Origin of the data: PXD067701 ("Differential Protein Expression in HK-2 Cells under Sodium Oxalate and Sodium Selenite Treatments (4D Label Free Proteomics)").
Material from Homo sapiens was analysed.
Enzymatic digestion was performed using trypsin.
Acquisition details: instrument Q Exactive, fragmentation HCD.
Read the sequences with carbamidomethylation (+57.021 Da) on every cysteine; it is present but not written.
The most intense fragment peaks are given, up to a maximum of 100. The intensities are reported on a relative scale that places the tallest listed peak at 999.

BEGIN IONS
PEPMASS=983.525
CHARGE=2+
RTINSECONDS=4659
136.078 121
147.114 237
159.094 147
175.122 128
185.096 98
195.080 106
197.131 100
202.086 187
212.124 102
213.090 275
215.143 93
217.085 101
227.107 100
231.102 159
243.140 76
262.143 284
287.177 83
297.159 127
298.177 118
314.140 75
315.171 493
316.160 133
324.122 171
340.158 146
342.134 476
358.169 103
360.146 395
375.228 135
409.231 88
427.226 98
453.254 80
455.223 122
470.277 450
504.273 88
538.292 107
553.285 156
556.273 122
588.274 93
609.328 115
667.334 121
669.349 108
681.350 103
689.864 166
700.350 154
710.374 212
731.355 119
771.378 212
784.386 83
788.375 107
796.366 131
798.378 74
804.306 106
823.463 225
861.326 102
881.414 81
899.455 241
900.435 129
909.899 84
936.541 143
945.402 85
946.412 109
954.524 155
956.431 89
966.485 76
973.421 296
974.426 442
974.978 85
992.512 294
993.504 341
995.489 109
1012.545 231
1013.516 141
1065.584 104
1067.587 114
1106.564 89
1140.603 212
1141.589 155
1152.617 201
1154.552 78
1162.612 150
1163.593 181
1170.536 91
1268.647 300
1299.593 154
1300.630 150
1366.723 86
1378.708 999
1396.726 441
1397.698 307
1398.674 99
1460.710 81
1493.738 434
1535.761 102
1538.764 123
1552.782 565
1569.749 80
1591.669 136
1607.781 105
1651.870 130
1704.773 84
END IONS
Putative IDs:
- NSLVGVQQQLQAFNTYR (confident)
Modifications: none | Chemical formula: C86H136N26O27 | Monoisotopic mass: 1965.0068 Da | Protein's organism: Homo sapiens | Measured neutral mass: 1965.035 Da | Order not fixed by the main ion series: N1-S2, G5-Q7, N14-Y16
Fragment matches:
136.078 immonium Y
175.122 y_1
202.086 b_2
287.177 a_3
297.159 b_3-H2O
315.171 b_3
453.254 b_5-H2O
553.285 y_4
681.350 b_7-NH3
689.864 y_11-H2O²⁺
700.350 y_5
771.378 y_6
881.414 y_7-H2O
899.455 y_7
954.524 b_9
995.489 y_8-NH3
1012.545 y_8
1067.587 b_10
1140.603 y_9
1268.647 y_10
1378.708 y_11-H2O
1396.726 b_13-NH3
1535.761 y_13-NH3
1552.782 y_13
1651.870 y_14